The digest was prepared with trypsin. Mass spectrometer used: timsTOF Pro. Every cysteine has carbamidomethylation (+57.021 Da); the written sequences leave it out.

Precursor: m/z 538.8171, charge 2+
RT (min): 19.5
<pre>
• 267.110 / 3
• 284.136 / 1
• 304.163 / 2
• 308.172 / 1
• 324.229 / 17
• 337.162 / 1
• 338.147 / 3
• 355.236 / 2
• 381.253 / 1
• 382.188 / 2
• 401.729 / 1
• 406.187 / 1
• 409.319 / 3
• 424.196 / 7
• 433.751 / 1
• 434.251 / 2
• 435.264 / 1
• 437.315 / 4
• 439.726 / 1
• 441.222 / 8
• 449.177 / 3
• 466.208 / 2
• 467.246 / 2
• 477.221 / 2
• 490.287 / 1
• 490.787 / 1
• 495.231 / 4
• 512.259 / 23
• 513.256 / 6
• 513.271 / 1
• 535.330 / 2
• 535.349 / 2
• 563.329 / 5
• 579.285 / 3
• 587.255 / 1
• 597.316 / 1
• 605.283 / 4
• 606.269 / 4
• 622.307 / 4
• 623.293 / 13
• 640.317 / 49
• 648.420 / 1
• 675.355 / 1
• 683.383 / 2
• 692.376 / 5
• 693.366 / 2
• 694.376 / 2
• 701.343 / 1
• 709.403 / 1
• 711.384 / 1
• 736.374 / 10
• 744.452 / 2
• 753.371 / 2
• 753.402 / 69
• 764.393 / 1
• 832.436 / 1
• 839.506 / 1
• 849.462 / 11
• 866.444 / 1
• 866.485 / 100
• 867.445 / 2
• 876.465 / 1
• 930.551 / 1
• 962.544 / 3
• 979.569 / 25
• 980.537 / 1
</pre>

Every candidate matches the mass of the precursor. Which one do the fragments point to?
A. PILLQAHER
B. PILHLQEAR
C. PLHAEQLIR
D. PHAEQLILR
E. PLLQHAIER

Choice A (PILLQAHER). Series b and y, matched ions: 11 for A, 6 for B, 4 for C, 2 for D and 7 for E.

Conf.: 0.99
Interpreted peaks:
| m/z | ion |
|---|---|
| 304.163 | y2 |
| 441.222 | y3 |
| 512.259 | y4 |
| 640.317 | y5 |
| 753.402 | y6 |
| 866.485 | y7 |
| 433.751 | y7^2 |
| 979.569 | y8 |
| 490.287 | y8^2 |
| 324.229 | b3 |
| 437.315 | b4 |
| 424.196 | y3-NH3 |
| 495.231 | y4-NH3 |
| 622.307 | y5-H2O |
| 623.293 | y5-NH3 |
| 736.374 | y6-NH3 |
| 849.462 | y7-NH3 |
| 962.544 | y8-NH3 |
| 409.319 | a4 |
| 267.110 | HE internal |
| 337.162 | QAH internal |
| 338.147 | AHE internal |
| 355.236 | LLQ internal |
| 466.208 | QAHE internal |
| 490.787 | y8^2 13C |